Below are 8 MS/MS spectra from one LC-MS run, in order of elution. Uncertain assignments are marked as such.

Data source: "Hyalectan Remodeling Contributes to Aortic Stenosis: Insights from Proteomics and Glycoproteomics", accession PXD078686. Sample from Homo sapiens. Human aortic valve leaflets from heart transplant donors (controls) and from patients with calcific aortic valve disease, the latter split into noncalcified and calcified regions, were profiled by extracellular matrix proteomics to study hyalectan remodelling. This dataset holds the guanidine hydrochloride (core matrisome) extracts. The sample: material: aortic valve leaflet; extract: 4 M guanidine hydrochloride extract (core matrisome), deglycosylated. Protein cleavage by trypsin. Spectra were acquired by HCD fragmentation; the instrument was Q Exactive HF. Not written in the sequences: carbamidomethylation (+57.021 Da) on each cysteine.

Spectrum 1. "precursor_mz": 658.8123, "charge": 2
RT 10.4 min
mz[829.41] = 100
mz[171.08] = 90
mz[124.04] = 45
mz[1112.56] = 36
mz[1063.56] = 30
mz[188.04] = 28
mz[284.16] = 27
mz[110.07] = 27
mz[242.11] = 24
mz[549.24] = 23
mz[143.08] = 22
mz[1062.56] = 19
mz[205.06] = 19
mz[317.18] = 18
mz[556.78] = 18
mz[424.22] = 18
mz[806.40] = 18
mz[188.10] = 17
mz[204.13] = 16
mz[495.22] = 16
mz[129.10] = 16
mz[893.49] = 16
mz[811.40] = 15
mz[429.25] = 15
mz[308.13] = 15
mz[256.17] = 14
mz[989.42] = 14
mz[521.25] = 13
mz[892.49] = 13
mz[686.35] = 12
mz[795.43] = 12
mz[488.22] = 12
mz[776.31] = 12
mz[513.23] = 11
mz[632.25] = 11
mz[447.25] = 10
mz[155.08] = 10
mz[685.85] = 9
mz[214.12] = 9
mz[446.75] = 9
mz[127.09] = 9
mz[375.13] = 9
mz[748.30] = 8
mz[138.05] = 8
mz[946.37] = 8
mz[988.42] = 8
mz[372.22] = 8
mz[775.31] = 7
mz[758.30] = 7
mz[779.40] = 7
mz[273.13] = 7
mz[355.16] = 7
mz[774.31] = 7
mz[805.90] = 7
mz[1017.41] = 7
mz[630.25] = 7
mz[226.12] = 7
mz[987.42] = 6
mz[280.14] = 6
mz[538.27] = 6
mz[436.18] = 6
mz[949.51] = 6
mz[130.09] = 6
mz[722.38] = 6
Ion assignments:
* 129.10 = y1-H2O+
* 130.09 = y1-NH3+
* 204.13 = y2+
* 205.06 = b2+
* 242.11 = int(GP[Oxidation]A)
* 284.16 = int(P[Oxidation]GL)
* 317.18 = y3+
* 355.16 = int(P[Oxidation]GP[Oxidation]A)
* 375.13 = b4+
* 424.22 = b5-CH4SO+
* 488.22 = b5+
* 513.23 = int(P[Oxidation]GP[Oxidation]AGT)
* 556.78 = y12++
* 811.40 = y9-H2O+
* 829.41 = y9+
* 1112.56 = y12+
Putative peptide: GM[Oxidation]P[Oxidation]GLP[Oxidation]GP[Oxidation]AGTP[Oxidation]GK - 40%; else another sequence or form - 60%

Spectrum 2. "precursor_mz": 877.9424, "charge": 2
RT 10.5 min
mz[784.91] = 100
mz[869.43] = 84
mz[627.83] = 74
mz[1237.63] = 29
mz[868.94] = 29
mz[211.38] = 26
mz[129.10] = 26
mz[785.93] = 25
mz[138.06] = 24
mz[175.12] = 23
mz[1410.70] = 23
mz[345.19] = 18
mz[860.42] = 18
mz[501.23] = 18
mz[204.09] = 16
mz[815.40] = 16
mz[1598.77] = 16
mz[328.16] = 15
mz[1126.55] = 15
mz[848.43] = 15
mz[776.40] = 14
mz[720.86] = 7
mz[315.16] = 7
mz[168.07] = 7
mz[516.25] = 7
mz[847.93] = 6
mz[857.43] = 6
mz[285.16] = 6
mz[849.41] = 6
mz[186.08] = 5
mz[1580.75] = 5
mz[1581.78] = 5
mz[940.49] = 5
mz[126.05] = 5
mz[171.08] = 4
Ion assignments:
* 171.08 = int(P[Oxidation]G)
* 175.12 = y1+
* 285.16 = int(IGN)
* 315.16 = b3+
* 328.16 = y3-NH3+
* 345.19 = y3+
* 501.23 = b5+
* 516.25 = y5+
* 627.83 = y12++
* 720.86 = y14++
* 776.40 = y15-NH3++
* 784.91 = y15++
* 815.40 = y8+
* 868.94 = precursor-H2O++
* 869.43 = precursor-NH3++
* 940.49 = b9+
* 1126.55 = b11+
* 1237.63 = y12-NH3+
* 1410.70 = b14+
* 1580.75 = b16+
Putative peptide: GEKGEP[Oxidation]GLRGEIGNP[Oxidation]GR - 75%; else another sequence or form - 25%

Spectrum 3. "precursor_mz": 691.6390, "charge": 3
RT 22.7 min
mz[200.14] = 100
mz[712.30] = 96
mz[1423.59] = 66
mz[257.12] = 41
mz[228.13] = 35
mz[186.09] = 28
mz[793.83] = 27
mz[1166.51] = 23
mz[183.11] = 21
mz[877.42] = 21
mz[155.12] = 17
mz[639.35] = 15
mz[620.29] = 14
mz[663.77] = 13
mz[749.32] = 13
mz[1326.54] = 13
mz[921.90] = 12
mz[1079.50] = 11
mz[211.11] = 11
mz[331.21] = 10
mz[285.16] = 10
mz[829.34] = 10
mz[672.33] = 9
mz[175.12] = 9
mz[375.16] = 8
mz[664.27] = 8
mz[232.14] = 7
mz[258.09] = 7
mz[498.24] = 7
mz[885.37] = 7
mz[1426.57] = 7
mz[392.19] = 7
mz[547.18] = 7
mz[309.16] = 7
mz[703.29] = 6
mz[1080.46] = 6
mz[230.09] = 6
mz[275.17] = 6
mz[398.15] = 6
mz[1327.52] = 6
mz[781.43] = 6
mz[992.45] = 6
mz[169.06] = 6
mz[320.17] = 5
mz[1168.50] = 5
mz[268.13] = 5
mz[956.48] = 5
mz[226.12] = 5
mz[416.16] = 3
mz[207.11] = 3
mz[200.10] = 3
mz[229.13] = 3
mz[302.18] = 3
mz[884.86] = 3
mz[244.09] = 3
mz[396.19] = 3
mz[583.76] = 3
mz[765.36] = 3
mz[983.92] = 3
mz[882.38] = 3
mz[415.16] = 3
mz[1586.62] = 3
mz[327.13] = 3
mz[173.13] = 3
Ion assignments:
* 175.12 = y1+
* 186.09 = int(GQ)
* 200.10 = int(QA)
* 200.14 = a2+
* 211.11 = b2-NH3+
* 228.13 = b2+
* 230.09 = int(PC-CO)
* 232.14 = y2+
* 257.12 = int(GQA)
* 258.09 = int(PC)
* 268.13 = b3-NH3+
* 285.16 = b3+
* 331.21 = y3+
* 375.16 = y6++
* 396.19 = b4-NH3+
* 547.18 = int(PCSSD)
* 583.76 = y10++
* 620.29 = y5+
* 663.77 = y11++
* 703.29 = y12-H2O++
* 712.30 = y12++
* 749.32 = y6+
* 793.83 = y13++
* 829.34 = y14++
* 877.42 = y7+
* 884.86 = y15-NH3++
* 885.37 = y15-NH3++ iso1
* 921.90 = y16++
* 992.45 = y8+
* 1079.50 = y9+
* 1166.51 = y10+
* 1326.54 = y11+
* 1423.59 = y12+
Putative peptide: NLGQAYPCSSDKECEVGR picked at isotope +3 - 99%

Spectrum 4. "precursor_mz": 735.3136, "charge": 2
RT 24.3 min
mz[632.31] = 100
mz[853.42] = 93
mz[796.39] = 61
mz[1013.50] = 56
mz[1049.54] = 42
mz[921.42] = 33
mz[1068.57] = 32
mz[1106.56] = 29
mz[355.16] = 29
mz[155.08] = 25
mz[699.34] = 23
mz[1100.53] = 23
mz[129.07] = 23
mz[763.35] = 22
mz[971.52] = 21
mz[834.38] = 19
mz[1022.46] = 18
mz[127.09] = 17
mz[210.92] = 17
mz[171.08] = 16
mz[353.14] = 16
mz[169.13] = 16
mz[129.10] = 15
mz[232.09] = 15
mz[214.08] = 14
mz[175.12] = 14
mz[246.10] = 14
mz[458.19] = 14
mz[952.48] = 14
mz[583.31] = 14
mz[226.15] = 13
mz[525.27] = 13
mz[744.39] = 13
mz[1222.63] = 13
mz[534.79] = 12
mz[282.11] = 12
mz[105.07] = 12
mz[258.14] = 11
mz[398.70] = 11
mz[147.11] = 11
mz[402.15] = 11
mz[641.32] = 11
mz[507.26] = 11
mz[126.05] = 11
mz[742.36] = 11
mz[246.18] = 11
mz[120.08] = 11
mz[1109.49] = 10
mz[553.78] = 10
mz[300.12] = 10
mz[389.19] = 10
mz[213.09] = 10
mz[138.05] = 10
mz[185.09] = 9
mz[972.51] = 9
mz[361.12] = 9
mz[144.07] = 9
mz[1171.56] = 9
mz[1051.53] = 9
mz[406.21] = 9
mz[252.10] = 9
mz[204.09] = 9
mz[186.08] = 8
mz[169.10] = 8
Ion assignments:
* 129.07 = b2+
* 129.10 = y1-H2O+
* 147.11 = y1+
* 355.16 = int(PEQ)
* 389.19 = y3-NH3+
* 406.21 = y3+
* 632.31 = y5+
* 763.35 = y6+
* 834.38 = y7+
* 921.42 = y8+
* 1022.46 = y9+
* 1109.49 = y10+
Putative peptide: GAN[Deamidated]DSTSAMPEQMK picked at isotope +2 - 85%; else another sequence or form - 15%

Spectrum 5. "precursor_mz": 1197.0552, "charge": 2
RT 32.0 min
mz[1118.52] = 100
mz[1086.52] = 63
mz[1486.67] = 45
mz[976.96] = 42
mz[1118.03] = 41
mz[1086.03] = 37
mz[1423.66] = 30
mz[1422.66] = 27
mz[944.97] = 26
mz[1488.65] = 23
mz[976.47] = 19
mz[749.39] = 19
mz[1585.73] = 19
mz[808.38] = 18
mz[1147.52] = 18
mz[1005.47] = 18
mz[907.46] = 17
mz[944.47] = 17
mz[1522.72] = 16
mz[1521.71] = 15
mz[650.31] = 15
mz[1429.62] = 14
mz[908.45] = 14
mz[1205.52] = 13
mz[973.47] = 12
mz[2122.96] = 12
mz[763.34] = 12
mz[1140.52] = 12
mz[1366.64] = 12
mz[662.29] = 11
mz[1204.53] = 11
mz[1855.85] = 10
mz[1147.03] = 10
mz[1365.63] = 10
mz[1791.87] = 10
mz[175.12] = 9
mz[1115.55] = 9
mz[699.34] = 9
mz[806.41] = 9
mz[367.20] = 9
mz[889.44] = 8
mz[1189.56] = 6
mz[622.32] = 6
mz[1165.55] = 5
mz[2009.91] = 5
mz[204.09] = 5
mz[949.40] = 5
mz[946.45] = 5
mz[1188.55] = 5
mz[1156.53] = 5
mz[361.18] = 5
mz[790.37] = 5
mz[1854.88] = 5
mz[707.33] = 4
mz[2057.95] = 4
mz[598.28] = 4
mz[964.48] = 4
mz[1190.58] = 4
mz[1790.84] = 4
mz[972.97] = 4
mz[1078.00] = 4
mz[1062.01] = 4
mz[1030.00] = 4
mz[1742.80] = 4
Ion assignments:
* 175.12 = y1+
* 361.18 = y3+
* 367.20 = int(PP[Oxidation]GV)
* 662.29 = y6+
* 699.34 = y7-CH4SO+
* 763.34 = y7+
* 790.37 = b9-H2O+
* 808.38 = b9+
* 889.44 = b10-H2O+
* 907.46 = b10+
* 944.47 = y20-CH4SO++
* 944.97 = y20-CH4SO++ iso1
* 946.45 = b11-H2O+
* 949.40 = y9+
* 964.48 = b11+
* 976.47 = y20++
* 976.96 = y20++ iso1
* 1086.03 = y23-CH4SO++
* 1086.52 = y23-CH4SO++ iso1
* 1118.03 = y23++
* 1118.52 = y23++ iso1
* 1140.52 = y12-CH4SO+
* 1147.52 = y11+
* 1188.55 = precursor-NH3++
* 1204.53 = y12+
* 1422.66 = y15-CH4SO+
* 1423.66 = y15-CH4SO+ iso1
* 1429.62 = y14+
* 1486.67 = y15+
* 1585.73 = y16+
* 1854.88 = y19+
Putative peptide: TGP[Oxidation]P[Oxidation]GPP[Oxidation]GVVGPQGPTGETGPM[Oxidation]GER - 35%; else TGP[Oxidation]P[Oxidation]GPP[Oxidation]GVVGPQGPTGETGP[Oxidation]MGER - 30%; else another sequence or form - 35%
The doubt is over which residue is modified.

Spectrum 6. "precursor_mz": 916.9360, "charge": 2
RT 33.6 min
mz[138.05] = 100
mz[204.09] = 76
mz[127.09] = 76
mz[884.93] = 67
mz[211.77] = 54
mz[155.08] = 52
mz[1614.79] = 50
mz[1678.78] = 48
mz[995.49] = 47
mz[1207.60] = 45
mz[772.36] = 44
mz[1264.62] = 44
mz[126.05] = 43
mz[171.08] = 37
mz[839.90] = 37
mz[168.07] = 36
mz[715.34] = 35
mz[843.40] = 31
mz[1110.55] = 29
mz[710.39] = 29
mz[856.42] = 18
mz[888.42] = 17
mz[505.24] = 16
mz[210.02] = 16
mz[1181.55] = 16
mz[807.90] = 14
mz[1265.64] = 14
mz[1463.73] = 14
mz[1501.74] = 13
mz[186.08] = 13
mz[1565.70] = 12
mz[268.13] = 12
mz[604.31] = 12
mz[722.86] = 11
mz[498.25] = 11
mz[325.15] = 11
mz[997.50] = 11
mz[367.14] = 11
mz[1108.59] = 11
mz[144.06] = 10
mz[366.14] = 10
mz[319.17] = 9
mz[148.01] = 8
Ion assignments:
* 127.09 = a2+
* 155.08 = b2+
* 171.08 = int(P[Oxidation]G)
* 268.13 = b3+
* 319.17 = y3+
* 325.15 = b4+
* 498.25 = y11-H2O++
* 505.24 = y5+
* 604.31 = y13++
* 715.34 = y7+
* 772.36 = y8+
* 807.90 = y18-CH4SO++
* 839.90 = y18++
* 843.40 = y9+
* 856.42 = y19-CH4SO++
* 884.93 = precursor-CH4SO++
* 888.42 = y19++
* 995.49 = y11-H2O+
* 1110.55 = y12+
* 1207.60 = y13+
* 1264.62 = y14+
* 1501.74 = y17-CH4SO+
* 1614.79 = y18-CH4SO+
* 1678.78 = y18+
Putative peptide: GPP[Oxidation]GPM[Oxidation]GPPGLAGPP[Oxidation]GESGR - 35%; else GPP[Oxidation]GP[Oxidation]MGPPGLAGPP[Oxidation]GESGR - 35%; else another sequence or form - 30%
The doubt is over which residue is modified.

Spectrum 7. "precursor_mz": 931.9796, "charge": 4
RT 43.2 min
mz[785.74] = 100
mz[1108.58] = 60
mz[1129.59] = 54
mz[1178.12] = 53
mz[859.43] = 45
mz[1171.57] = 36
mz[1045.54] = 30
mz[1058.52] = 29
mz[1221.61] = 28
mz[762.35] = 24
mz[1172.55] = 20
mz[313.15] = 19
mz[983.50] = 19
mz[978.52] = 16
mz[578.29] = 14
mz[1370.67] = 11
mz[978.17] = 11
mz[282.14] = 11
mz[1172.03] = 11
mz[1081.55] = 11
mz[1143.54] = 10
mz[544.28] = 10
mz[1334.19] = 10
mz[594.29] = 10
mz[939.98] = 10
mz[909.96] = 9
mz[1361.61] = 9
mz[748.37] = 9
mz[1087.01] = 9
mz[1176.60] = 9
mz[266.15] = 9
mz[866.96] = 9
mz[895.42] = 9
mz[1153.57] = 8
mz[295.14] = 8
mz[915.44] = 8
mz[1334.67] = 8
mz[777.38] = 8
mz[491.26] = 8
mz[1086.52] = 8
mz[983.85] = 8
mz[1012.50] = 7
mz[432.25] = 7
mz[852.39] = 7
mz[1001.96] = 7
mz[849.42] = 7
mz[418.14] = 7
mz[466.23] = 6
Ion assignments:
* 266.15 = y7+++
* 282.14 = int(P[Oxidation]PA)
* 295.14 = b3-H2O+
* 313.15 = b3+
* 432.25 = y4+
* 491.26 = int(PPAPQ)
* 578.29 = b6+
* 594.29 = int(P[Oxidation]PAPQS)
* 785.74 = y23+++
* 909.96 = y17++
* 978.17 = y29+++
* 1045.54 = y20++
* 1058.52 = b11+
* 1108.58 = y10+
* 1129.59 = y22++
* 1178.12 = y23++
* 1221.61 = y24++
* 1334.19 = y26++
* 1370.67 = b14+
Putative peptide: AQP[Oxidation]PAPQSPPAPQSPPAGTLSGLSQTHPSQQHVGLSR - 15%; else AQPPAPQSP[Oxidation]PAPQSPPAGTLSGLSQTHPSQQHVGLSR - 10%; else AQPPAPQSPP[Oxidation]APQSPPAGTLSGLSQTHPSQQHVGLSR - 10%; else another sequence or form - 65%
The doubt is over which residue is modified.

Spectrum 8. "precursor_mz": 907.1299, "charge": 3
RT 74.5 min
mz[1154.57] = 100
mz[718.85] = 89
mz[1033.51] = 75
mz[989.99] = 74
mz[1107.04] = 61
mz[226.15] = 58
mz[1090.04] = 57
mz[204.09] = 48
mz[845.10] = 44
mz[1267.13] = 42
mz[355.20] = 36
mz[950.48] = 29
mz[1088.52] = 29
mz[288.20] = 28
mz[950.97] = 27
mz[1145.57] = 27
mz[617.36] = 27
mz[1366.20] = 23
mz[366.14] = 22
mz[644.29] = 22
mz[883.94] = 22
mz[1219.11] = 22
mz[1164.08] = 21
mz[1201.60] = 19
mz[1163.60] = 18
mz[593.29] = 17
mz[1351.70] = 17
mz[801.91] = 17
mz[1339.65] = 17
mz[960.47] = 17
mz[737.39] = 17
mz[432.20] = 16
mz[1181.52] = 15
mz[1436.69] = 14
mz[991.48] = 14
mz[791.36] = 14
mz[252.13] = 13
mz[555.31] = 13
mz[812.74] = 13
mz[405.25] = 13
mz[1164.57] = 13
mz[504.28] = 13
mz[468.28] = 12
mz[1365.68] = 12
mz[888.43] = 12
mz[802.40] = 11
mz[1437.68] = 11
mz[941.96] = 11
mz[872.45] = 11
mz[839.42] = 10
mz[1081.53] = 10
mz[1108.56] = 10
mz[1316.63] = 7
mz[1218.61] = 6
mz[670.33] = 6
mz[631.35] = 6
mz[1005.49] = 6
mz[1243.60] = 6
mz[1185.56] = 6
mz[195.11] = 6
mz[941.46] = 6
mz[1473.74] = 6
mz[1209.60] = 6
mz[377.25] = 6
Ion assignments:
* 288.20 = y2+
* 355.20 = int(PKE)
* 468.28 = int(PKEI)
* 504.28 = y4+
* 555.31 = int(PKEIS)
* 617.36 = y5+
* 812.74 = y21+++
* 845.10 = y22+++
* 883.94 = y15++
* 941.46 = y16++
* 941.96 = y16++ iso1
* 960.47 = y8+
* 989.99 = y17++
* 1033.51 = y18++
* 1081.53 = y19-NH3++
* 1088.52 = y9+
* 1090.04 = y19++
* 1108.56 = b20++
* 1145.57 = y20-H2O++
* 1154.57 = y20++
* 1201.60 = y10+
* 1209.60 = y21-H2O++
* 1218.61 = y21++
* 1267.13 = y22++
Putative peptide: SVPKEISPDTTLLDLQNNDISELR, carrying a sodium ion in place of a proton (+21.982 Da) at an undetermined site - 90%